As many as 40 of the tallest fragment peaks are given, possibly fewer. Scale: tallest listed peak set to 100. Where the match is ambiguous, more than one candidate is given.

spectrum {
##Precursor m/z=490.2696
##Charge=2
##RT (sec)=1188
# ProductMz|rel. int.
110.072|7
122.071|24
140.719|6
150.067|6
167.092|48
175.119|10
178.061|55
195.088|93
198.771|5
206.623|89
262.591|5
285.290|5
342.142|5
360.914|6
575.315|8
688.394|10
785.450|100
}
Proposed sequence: GHPLAELSR
ID confidence: 99%
Alternative assignments: none
Chemical formula: C42H70N14O13
Precursor mass error: -0.0 ppm
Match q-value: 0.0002
Protein match: Threonine--tRNA ligase (thrS, Q8U176)
Species: Pyrococcus furiosus
Measured neutral mass: 978.525 Da
Residues the ladder does not order: G1-H2, A5-S8
Peak assignments:
imm. H 110.072
a(2) 167.092
y(1) 175.119
b(2) 195.088
y(5) 575.315
y(6) 688.394
y(7) 785.450

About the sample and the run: This one is from Pyrococcus furiosus. His-tag pulldown on MagneHis beads from lysed cells, acetone precipitation, SDS-PAGE with 23 gel slices, in-gel trypsin digestion, C18 nanoLC, Q Exactive HF DDA Top30; Mascot-merged results per lane. The sample: strain: HisOnly; material: His-tag affinity eluate from cell lysate; genotype: plasmid expressing 6xHis-tag only; treatment: pulldown bait: His-tag only (control); time: 12 hours growth; medium: half-strength SME with yeast extract, peptone, pyruvate; setting: 95 °C, anaerobic. Proteolysis was carried out with trypsin. The mass spectrometer used for acquisition was Q Exactive HF.